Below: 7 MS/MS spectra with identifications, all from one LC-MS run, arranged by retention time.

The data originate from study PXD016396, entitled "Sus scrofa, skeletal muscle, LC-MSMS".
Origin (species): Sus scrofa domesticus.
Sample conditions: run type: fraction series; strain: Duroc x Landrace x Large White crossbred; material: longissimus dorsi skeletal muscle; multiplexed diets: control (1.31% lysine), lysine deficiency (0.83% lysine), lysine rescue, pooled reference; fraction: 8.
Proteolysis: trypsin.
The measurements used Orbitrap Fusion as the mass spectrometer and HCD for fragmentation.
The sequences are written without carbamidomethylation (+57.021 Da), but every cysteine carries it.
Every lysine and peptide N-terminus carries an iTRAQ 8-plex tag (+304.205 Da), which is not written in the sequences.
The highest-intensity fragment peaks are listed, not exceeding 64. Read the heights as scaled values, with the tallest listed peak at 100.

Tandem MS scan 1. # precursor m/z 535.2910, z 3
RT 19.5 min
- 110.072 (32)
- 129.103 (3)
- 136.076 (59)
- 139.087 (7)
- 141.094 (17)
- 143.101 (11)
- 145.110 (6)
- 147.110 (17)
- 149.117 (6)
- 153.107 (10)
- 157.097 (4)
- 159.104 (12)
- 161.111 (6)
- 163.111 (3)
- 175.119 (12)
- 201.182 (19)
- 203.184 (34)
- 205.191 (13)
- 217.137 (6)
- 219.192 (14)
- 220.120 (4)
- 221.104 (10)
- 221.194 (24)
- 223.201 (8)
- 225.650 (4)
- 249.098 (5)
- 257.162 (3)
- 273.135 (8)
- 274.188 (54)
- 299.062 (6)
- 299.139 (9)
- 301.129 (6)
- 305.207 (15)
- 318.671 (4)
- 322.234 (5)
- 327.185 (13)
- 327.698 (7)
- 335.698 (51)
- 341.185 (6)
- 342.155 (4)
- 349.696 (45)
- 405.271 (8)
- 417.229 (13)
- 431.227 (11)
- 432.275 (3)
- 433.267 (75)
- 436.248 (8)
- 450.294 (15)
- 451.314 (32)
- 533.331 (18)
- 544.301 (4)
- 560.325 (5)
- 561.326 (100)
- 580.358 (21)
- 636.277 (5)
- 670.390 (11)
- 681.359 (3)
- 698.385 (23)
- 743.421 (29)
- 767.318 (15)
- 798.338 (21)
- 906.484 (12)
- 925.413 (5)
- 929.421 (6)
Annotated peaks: 451.31: y1 | 580.36: y2 | 743.42: y3 | 906.48: y4 | 433.27: b1 | 561.33: b2 | 698.39: b3 | 349.70: b3^2+ | 431.23: b4^2+ | 544.30: b2-NH3 | 681.36: b3-NH3 | 341.19: b3-NH3^2+ | 405.27: a1 | 533.33: a2 | 670.39: a3 | 273.14: int(HY-CO) | 301.13: int(HY) | 110.07: imm(H) | 136.08: imm(Y)
Candidate: QQHYYEK
Confidence: firm
Also possible: n/a
Termini: one end was not made by the enzyme | Residues the ladder does not order: none

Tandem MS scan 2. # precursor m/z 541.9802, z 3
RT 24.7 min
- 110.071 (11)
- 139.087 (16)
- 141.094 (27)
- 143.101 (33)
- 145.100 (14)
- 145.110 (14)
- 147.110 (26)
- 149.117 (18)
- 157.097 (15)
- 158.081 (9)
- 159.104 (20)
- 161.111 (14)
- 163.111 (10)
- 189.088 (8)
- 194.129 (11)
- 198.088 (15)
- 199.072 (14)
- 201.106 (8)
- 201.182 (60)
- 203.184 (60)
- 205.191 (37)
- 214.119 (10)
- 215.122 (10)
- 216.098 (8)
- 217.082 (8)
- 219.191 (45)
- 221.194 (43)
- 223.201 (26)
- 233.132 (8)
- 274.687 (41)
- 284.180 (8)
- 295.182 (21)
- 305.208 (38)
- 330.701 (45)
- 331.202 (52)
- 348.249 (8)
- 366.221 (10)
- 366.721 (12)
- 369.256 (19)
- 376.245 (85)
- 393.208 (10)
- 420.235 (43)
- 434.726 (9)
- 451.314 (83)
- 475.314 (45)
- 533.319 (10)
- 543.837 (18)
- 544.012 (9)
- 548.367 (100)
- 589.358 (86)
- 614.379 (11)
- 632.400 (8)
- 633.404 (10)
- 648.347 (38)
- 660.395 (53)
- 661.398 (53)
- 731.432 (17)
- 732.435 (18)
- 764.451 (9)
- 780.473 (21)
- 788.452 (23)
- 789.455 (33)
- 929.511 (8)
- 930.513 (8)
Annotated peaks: 451.31: y1 | 548.37: y2 | 274.69: y2^2+ | 376.25: b1 | 475.31: b2 | 589.36: b3 | 660.40: b4 | 731.43: b5 | 788.45: b6 | 348.25: a1 | 632.40: a4 | 198.09: int(GAS-H2O) | 216.10: int(GAS) | 633.40: a4 iso1 | 661.40: b4 iso1 | 732.44: b5 iso1 | 789.46: b6 iso1
Candidate: AVNAAGASEPK isolated at M+1
Confidence: firm
Also possible: n/a
Residues the ladder does not order: A7-E9

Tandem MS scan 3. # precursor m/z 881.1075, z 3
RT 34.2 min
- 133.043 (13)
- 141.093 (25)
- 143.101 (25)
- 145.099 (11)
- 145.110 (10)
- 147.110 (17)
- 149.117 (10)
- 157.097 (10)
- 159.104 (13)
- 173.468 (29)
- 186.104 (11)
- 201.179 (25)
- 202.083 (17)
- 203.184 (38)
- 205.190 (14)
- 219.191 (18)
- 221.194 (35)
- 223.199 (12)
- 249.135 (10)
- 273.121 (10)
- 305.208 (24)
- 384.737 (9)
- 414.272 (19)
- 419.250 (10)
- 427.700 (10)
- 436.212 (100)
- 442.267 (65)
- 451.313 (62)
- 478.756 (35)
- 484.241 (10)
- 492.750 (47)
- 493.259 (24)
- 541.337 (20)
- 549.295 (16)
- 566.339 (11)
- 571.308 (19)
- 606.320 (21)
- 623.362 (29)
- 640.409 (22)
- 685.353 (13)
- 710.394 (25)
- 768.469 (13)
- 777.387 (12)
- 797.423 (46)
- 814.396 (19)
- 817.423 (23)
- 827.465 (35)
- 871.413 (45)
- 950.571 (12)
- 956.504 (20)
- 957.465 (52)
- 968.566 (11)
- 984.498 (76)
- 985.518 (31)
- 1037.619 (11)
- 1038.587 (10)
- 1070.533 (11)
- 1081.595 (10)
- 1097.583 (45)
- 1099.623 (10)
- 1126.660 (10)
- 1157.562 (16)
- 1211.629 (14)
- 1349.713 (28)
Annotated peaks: 451.31: y1 | 566.34: y2 | 623.36: y3 | 710.39: y4 | 797.42: y5 | 957.47: y6 | 1070.53: y7 | 1157.56: y8 | 442.27: b1 | 571.31: b2 | 685.35: b3 | 814.40: b4 | 871.41: b5 | 436.21: b5^2+ | 984.50: b6 | 492.75: b6^2+ | 1097.58: b7 | 549.30: b7^2+ | 1211.63: b8 | 606.32: b8^2+ | 427.70: b5-NH3^2+ | 484.24: b6-NH3^2+ | 414.27: a1 | 956.50: a6 | 202.08: int(NS) | 133.04: imm(C(cam)) | 305.21: whole tag
Candidate: HENEGLINSGQSLCSSGDK isolated at M+1
Confidence: firm
Also possible: n/a
Residues the ladder does not order: S9-Q11

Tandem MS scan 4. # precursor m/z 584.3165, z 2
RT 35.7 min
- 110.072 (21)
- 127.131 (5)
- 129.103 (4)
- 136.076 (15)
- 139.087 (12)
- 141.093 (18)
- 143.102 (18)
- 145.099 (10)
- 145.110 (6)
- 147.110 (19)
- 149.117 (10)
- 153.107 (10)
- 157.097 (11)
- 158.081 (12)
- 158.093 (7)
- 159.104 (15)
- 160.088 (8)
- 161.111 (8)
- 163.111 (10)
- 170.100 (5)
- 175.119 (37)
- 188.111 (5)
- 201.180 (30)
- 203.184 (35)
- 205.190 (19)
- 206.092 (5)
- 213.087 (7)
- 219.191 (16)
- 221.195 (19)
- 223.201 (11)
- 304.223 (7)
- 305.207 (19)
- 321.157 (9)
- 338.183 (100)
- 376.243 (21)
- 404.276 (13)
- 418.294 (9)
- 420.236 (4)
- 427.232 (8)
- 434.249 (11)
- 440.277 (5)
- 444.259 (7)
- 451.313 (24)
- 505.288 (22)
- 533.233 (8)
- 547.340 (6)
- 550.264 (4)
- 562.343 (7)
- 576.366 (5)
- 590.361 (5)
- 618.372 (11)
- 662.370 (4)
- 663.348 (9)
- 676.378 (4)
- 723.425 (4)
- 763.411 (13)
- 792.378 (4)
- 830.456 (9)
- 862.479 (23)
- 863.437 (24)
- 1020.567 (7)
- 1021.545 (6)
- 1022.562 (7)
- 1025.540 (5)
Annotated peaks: 175.12: y1 | 338.18: y2 | 550.26: y4 | 663.35: y5 | 792.38: y6 | 376.24: b1 | 505.29: b2 | 618.37: b3 | 830.46: b5 | 158.09: y1-NH3 | 321.16: y2-NH3 | 533.23: y4-NH3 | 136.08: imm(Y)
Candidate: AELPDYR
Confidence: good
Also possible: n/a
Residues the ladder does not order: P4-D5

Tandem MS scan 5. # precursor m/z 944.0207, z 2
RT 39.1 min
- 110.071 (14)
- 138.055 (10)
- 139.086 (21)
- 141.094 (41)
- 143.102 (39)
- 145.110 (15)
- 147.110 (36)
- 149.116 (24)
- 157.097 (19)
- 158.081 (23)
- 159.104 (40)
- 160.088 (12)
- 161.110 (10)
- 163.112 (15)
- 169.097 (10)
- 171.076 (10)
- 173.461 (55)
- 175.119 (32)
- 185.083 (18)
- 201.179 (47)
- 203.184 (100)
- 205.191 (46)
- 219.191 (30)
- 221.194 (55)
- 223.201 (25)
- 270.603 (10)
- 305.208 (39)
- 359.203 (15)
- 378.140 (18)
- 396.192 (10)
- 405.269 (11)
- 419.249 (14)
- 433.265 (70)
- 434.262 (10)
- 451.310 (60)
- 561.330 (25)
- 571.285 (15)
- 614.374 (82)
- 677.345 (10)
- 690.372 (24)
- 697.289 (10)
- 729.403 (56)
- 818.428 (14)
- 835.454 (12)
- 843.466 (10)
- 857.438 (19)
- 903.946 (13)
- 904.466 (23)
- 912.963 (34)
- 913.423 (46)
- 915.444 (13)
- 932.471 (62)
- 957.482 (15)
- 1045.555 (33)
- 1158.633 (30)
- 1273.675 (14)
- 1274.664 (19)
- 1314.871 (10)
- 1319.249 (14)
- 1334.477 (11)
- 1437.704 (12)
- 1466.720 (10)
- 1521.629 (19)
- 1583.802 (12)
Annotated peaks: 451.31: y1 | 614.37: y2 | 729.40: y3 | 433.27: b1 | 561.33: b2 | 690.37: b3 | 818.43: b4 | 932.47: b5 | 1045.56: b6 | 1158.63: b7 | 1273.68: b8 | 915.44: b5-NH3 | 405.27: a1
Candidate: QQEQNIIN[Deamidated]YK
Confidence: good
Also possible: n/a
Residues the ladder does not order: none

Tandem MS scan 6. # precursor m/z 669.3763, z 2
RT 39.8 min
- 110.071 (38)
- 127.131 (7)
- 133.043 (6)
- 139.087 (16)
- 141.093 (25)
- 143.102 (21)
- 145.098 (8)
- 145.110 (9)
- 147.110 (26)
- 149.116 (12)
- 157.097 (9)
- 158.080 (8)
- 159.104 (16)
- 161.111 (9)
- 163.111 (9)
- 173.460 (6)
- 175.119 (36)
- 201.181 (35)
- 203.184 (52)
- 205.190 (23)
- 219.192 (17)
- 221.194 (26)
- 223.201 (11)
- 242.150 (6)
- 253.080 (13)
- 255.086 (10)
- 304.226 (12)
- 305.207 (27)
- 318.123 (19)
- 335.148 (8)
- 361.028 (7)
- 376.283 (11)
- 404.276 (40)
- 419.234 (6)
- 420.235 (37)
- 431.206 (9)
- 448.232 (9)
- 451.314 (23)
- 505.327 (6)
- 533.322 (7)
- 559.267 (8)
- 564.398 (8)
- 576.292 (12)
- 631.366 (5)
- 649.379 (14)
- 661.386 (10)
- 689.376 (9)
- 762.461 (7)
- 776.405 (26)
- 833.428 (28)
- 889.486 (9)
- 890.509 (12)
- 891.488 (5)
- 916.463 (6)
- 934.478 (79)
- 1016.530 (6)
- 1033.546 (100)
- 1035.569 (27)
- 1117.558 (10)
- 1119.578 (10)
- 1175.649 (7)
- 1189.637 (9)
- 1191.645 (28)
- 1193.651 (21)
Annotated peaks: 175.12: y1 | 335.15: y2 | 448.23: y3 | 576.29: y4 | 689.38: y5 | 776.41: y6 | 833.43: y7 | 934.48: y8 | 404.28: b1 | 505.33: b2 | 649.38: b4 | 762.46: b5 | 890.51: b6 | 318.12: y2-NH3 | 431.21: y3-NH3 | 559.27: y4-NH3 | 916.46: y8-H2O | 631.37: b4-H2O | 376.28: a1 | 133.04: imm(C(cam))
Candidate: VTGSIQLCR
Confidence: firm
Also possible: n/a
Termini: one end was not made by the enzyme | Residues the ladder does not order: none

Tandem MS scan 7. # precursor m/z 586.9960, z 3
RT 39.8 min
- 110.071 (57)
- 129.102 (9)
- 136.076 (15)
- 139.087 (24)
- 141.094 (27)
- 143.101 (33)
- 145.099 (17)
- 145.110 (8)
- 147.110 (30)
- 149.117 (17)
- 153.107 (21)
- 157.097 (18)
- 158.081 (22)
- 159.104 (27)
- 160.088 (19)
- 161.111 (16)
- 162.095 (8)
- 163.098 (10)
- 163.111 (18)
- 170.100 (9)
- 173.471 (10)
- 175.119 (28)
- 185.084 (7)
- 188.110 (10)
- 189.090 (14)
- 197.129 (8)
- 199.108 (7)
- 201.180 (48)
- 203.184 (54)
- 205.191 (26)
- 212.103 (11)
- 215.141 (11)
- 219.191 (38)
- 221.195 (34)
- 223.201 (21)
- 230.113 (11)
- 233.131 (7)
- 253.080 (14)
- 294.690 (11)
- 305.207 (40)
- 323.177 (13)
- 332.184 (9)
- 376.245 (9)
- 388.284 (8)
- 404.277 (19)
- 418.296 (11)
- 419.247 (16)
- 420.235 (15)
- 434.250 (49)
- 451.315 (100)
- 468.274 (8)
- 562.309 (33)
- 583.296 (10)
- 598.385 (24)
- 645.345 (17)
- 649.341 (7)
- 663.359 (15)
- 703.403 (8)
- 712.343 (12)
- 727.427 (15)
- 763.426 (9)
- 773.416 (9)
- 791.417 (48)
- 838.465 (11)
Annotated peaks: 451.32: y1 | 598.39: y2 | 727.43: y3 | 434.25: b1 | 562.31: b2 | 663.36: b3 | 791.42: b4 | 838.47: y4-NH3 | 645.35: b3-H2O | 773.42: b4-H2O | 763.43: a4
Candidate: EQTQIQEFK
Confidence: firm
Also possible: n/a
Termini: one end was not made by the enzyme | Residues the ladder does not order: I5-Q6